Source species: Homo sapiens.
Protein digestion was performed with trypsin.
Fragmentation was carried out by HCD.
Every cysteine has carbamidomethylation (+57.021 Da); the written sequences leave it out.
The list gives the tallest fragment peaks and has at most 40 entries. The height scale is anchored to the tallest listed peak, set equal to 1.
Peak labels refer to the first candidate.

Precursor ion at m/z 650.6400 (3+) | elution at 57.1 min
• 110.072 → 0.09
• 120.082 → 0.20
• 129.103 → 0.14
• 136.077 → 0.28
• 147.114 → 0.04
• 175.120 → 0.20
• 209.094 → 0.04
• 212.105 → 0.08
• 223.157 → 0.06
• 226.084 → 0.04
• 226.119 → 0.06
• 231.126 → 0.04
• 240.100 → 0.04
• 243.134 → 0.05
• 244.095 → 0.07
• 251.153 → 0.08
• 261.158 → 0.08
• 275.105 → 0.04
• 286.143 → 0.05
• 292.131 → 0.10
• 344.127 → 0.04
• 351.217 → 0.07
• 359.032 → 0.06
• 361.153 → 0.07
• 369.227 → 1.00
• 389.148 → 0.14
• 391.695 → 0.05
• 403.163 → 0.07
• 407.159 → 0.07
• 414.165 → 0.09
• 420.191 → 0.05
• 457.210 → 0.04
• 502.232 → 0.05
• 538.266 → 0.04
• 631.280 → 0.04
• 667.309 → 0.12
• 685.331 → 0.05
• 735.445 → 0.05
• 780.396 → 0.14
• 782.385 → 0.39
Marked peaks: 175.120 = y1 +R | 369.227 = y3 +PP | 685.331 = y6 +NSD | 782.385 = y7 +P | 391.695 = y7++ | 244.095 = b2 +EN | 407.159 = b3 +Y | 351.217 = y3-H2O | 226.084 = b2-H2O | 389.148 = b3-H2O | 502.232 = b4-H2O | 631.280 = b5-H2O | 212.105 = int. PN | 243.134 = int. LE | 292.131 = int. YQ | 414.165 = int. PNSD | 420.191 = int. YQQ | 136.077 = imm. Y
Matches: {"ENYLEYQQVPNSDPPR at M+1": 0.45, "ENYLEYQ(deam)QVPNSDPPR": 0.25, "ENYLEYQQ(deam)VPNSDPPR": 0.20}